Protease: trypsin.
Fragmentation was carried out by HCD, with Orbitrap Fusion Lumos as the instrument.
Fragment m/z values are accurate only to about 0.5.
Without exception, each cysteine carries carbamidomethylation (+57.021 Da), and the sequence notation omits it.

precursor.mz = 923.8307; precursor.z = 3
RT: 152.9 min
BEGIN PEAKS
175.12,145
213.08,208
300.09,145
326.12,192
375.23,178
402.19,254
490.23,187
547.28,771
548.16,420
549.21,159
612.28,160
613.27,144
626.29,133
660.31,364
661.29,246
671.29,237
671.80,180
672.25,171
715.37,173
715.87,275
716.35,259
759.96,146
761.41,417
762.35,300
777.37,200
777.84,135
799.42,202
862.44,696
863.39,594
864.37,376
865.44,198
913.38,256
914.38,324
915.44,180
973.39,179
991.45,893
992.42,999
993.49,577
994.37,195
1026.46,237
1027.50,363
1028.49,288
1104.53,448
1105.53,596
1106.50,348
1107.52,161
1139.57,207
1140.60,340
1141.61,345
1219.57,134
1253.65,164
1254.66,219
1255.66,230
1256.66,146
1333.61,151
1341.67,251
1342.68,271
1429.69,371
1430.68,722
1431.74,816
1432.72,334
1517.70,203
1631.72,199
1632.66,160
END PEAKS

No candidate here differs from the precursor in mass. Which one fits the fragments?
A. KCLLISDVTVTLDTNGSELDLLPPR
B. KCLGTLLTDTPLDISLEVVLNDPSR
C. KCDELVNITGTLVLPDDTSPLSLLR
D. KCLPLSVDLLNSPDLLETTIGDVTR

Candidate D, KCLPLSVDLLNSPDLLETTIGDVTR. How many b and y ions match? 6 for A, 10 for B, 3 for C and 20 for D.

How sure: very high
Peaks accounted for:
175.12,y1
375.23,y3
490.23,y4
547.28,y5
660.31,y6
761.41,y7
862.44,y8
991.45,y9
1104.53,y10
1429.69,y13
715.87,y13++
402.19,b3
612.28,b5
913.38,b8
1026.46,b9
1139.57,b10
1253.65,b11
777.37,b14++
1140.60,b21++
973.39,y9-H2O
671.29,b12++ or a6